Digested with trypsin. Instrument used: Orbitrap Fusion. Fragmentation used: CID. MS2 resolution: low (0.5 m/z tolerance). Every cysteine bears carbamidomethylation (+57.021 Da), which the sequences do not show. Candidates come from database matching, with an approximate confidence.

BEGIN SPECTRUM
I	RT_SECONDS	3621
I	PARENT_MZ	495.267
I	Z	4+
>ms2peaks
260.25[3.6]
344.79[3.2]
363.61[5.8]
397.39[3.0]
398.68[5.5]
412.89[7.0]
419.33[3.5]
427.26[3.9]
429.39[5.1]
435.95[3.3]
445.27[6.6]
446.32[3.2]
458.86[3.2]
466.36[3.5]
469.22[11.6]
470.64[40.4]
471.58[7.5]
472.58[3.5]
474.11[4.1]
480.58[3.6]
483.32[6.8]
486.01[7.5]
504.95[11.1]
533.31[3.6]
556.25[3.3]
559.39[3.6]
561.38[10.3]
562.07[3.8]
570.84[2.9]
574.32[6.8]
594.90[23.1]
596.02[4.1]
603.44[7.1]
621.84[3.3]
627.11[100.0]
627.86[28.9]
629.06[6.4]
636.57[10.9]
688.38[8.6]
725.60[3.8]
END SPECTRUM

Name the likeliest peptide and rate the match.
VPDREEMLALLHQAAER (very strong, 99%)

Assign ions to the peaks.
[(627.11, "y11++ or y16+++"), (594.90, "y15+++"), (469.22, "y8++ or b12+++"), (504.95, "y9++"), (561.38, "y10++"), (574.32, "y5")]

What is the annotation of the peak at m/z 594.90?
The peak at m/z 594.90 is the ion y15+++, which here means the last 15 residues (DREEMLALLHQAAER), charge 3+.

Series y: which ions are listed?
y5, y9, y10 and y15.